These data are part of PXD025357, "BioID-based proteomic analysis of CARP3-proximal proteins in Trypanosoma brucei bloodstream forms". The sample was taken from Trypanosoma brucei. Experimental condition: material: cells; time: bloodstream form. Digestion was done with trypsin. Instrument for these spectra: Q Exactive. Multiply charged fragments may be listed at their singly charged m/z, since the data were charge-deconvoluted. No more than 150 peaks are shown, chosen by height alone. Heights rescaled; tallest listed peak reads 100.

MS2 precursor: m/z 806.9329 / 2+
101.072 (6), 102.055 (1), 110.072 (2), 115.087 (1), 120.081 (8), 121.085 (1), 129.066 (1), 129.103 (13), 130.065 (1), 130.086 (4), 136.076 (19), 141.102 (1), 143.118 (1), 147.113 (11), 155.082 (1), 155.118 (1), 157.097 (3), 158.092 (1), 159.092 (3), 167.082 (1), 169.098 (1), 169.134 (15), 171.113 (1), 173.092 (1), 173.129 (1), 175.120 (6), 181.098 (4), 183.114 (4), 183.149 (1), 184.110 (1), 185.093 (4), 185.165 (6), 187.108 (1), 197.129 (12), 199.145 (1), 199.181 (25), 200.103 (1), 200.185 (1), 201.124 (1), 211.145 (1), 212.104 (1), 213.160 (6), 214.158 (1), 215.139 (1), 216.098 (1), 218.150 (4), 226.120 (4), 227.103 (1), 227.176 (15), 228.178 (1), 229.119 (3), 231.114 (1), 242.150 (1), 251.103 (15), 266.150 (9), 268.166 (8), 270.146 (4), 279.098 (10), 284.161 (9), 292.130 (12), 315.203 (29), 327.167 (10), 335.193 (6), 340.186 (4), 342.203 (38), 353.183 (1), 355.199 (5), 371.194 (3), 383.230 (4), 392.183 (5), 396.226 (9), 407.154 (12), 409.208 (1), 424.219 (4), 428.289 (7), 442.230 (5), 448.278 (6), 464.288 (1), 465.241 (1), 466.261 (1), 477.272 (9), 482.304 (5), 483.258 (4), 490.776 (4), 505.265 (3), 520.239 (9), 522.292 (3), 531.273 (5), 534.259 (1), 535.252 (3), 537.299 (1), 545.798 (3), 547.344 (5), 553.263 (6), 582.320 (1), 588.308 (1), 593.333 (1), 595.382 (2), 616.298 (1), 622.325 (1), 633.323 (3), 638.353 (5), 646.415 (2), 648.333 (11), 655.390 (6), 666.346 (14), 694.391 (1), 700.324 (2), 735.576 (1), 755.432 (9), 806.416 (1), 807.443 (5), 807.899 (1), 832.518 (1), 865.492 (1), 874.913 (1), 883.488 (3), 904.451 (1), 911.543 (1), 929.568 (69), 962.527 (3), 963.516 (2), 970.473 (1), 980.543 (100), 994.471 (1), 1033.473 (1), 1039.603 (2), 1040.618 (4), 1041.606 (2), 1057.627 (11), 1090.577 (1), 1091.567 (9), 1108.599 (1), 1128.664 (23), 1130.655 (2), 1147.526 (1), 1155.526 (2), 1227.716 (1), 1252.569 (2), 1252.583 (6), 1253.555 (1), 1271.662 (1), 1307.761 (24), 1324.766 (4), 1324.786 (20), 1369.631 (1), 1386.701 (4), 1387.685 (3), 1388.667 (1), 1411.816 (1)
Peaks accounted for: 147.113 [y1], 218.150 [y2], 315.203 [y3], 428.289 [y4], 755.432 [y7], 883.488 [y8], 980.543 [y9], 490.776 [y9^2], 1108.599 [y10], 1271.662 [y11], 1386.701 [y12], 227.176 [b2], 342.203 [b3], 505.265 [b4], 633.323 [b5], 129.103 [y1-H2O], 130.086 [y1-NH3], 201.124 [y2-NH3], 962.527 [y9-H2O], 963.516 [y9-NH3], 1091.567 [y10-NH3], 545.798 [y10-H2O^2], 616.298 [b5-NH3], 199.181 [a2], 477.272 [a4], 327.167 [internal PQT], 340.186 [internal PEL], 392.183 [internal LDY], 407.154 [internal DYQ], 424.219 [internal PQTP], 520.239 [internal LDYQ], 553.263 [internal PQTPE], 666.346 [internal PQTPEL], 101.072 [immonium Q], 102.055 [immonium E], 136.076 [immonium Y], 200.185 [a2 M+1], 228.178 [b2 M+1]
Best match: ILDYQPQTPELPAK
Certainty: 0.99
Modifications: none
Chemical formula: C74H117N17O23
Theoretical neutral mass: 1611.8508 Da
Precursor error: +0.3 ppm
Backbone bonds with an ion: 10 of 13
From protein: Intraflagellar transport complex B protein 46 C terminal (Tb06.5F5.860, Q583M4)
Protein's organism: Trypanosoma brucei
Observed mass: 1611.851 Da